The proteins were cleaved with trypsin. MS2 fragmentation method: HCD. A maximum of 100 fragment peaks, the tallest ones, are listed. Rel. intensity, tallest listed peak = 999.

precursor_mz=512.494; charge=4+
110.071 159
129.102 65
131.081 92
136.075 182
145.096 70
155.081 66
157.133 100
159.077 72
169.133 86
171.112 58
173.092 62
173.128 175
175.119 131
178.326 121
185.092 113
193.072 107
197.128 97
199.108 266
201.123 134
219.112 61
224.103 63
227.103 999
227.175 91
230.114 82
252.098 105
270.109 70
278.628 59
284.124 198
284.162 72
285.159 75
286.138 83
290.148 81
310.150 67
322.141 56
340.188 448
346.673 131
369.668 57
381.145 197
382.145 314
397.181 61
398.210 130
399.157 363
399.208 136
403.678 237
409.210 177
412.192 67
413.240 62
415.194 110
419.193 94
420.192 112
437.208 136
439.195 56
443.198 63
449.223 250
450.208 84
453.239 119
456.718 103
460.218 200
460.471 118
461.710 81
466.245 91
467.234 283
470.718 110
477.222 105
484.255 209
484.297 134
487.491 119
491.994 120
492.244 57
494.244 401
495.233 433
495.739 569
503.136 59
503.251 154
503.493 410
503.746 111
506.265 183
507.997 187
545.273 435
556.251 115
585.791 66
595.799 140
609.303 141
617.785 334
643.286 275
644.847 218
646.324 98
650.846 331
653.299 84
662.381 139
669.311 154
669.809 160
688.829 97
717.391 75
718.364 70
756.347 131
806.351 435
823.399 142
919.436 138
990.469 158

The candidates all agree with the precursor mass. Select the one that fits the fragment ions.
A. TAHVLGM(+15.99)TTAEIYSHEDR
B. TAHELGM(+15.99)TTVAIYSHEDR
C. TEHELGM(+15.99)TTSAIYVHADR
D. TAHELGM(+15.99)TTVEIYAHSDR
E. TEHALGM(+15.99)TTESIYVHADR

Pick B, TAHELGM(+15.99)TTVAIYSHEDR.

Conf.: 0.99
Assigned peaks:
110.071: imm. H
136.075: imm. Y
145.096: a2
155.081: b2-H2O
173.092: b2
175.119: y1
270.109: y4-NH3 2+
278.628: y4 2+
290.148: y2
310.150: b3
322.141: y5 2+
369.668: b7-H2O 2+
403.678: y6 2+
419.193: y3
420.192: b8-H2O 2+
439.195: b4
460.218: y7 2+
470.718: b9-H2O 2+
495.739: y8 2+
507.997: precursor-H2O 4+
545.273: y9 2+
556.251: y4
595.799: y10 2+
609.303: b6
643.286: y5
646.324: y11 2+
756.347: b7
806.351: y6
919.436: y7
990.469: y8